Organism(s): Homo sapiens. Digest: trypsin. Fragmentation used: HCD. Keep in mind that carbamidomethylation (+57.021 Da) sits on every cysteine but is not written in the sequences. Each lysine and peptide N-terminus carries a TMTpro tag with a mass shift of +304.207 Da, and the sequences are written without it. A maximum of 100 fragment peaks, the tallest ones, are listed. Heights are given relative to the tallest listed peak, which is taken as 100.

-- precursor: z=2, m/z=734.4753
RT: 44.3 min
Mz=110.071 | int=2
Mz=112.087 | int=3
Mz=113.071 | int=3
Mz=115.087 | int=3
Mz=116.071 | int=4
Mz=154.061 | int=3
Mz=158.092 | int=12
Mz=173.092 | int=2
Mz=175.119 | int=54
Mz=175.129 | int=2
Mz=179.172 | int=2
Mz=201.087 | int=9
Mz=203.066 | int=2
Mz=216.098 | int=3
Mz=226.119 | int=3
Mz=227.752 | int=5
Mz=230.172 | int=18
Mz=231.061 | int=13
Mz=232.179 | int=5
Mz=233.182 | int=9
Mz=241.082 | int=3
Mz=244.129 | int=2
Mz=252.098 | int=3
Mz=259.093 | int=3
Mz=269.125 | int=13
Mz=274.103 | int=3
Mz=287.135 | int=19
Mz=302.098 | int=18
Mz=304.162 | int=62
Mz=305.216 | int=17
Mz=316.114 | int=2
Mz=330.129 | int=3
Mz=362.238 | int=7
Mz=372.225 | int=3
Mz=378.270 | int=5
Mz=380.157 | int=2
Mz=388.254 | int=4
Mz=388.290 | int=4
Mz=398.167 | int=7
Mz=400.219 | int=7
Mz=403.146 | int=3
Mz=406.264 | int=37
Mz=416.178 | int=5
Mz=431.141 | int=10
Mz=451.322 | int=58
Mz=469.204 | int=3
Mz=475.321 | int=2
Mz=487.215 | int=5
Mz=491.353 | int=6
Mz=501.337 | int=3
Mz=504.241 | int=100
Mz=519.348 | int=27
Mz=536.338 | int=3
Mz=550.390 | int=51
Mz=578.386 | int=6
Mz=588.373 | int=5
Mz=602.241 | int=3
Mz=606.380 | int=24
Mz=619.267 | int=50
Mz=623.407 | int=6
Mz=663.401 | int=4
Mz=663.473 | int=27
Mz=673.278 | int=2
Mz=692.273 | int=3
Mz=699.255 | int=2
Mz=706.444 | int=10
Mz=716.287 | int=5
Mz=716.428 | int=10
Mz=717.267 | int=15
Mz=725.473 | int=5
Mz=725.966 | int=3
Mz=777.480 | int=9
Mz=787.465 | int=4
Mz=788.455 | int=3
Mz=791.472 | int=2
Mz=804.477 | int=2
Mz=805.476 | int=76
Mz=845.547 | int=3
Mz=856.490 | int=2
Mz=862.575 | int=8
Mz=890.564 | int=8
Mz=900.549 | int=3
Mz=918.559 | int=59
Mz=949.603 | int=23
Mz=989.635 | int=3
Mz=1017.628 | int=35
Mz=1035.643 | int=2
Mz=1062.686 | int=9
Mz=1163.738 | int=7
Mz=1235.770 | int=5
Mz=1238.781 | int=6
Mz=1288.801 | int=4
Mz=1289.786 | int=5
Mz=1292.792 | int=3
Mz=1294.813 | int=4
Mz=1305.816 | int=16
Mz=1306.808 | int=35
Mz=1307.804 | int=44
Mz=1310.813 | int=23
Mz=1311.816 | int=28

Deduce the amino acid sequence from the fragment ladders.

Neutral mass 1466.936 Da (precursor m/z 734.4753, 2+).

y series, read from the C-terminus, beginning at water plus a proton (19.018):
y1 451.322: +432.304 = K(+304.21)
y2 550.390: +99.068 = V
y3 663.473: +113.083 = L/I
y5 862.575: +199.102 = a gap (could be A + Q, in either order)
y6 949.603: +87.028 = S
y7 1062.686: +113.083 = L/I
Gap from the last y ion to MH+: 405.26 = T with the terminal +304.21

In the b series, reading runs from the N-terminus and begins at a proton (1.007):
b1 406.264: +405.257 = T with the terminal +304.21
b2 519.348: +113.084 = L/I
b3 606.380: +87.032 = S
b5 805.476: +199.096 = a gap (could be A + Q, in either order)
b6 918.559: +113.083 = L/I
b7 1017.628: +99.069 = V
Step from the final b ion to the whole peptide (MH+ - H2O): 432.30 = K(+304.21)

Reading, N- to C-terminus: TLS<gap 199.096>LVK (unresolved stretches are given as masses). L stands for leucine or isoleucine, which have the same mass.

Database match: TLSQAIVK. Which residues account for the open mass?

199.096: QA, 199.096 by calculation
The whole peptide comes to 1466.932 Da, against 1466.936 measured.

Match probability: 0.99
Assignments: 451.322 = y1; 550.390 = y2; 663.473 = y3; 862.575 = y5; 949.603 = y6; 1062.686 = y7; 406.264 = b1; 519.348 = b2; 606.380 = b3; 805.476 = b5; 918.559 = b6; 1017.628 = b7; 845.547 = y5-NH3; 501.337 = b2-H2O; 588.373 = b3-H2O; 716.428 = b4-H2O; 787.465 = b5-H2O; 788.455 = b5-NH3; 900.549 = b6-H2O; 378.270 = a1; 491.353 = a2; 578.386 = a3; 777.480 = a5; 890.564 = a6; 989.635 = a7; 725.473 = prec-H2O^2+; 725.966 = prec-NH3^2+; 269.125 = int. SQA-H2O; 287.135 = int. SQA; 400.219 = int. LSQA; 305.216 = intact tag